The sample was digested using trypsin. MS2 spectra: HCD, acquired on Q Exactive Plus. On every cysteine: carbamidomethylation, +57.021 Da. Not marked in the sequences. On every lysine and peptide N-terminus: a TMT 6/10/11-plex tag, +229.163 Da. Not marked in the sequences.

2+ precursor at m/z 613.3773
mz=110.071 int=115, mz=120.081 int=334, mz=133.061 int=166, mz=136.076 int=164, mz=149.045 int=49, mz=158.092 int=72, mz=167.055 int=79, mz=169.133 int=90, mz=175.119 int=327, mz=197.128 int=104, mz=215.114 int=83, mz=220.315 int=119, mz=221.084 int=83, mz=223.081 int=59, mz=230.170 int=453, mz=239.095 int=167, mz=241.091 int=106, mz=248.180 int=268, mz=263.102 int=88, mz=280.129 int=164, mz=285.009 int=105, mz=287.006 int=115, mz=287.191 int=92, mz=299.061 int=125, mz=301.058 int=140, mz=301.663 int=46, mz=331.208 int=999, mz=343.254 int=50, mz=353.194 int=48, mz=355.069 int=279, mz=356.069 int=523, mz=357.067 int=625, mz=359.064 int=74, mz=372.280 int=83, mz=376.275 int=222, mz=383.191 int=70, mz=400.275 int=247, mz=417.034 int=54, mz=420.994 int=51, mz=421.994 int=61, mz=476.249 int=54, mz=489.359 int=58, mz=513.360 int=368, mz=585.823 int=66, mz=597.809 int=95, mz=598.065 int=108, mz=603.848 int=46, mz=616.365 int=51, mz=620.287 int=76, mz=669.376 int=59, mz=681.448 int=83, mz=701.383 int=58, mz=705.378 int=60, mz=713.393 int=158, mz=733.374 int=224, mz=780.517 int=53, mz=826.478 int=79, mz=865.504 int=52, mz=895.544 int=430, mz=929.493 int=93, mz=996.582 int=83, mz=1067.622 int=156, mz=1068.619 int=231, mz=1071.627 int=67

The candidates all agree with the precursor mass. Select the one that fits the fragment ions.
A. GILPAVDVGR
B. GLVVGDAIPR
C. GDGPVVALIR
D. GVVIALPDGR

Answer: A (GILPAVDVGR). Number of matched b and y ions: 10 for A, 4 for B, 2 for C and 2 for D.

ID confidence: very strong
Ions assigned:
175.119 y1+
331.208 y3+
713.393 y7+
826.478 y8+
287.191 b1+
400.275 b2+
513.360 b3+
681.448 b5+
780.517 b6+
895.544 b7+
158.092 y1-NH3+
215.114 y2-NH3+
372.280 a2+
383.191 PAVD internal
230.170 cleaved tag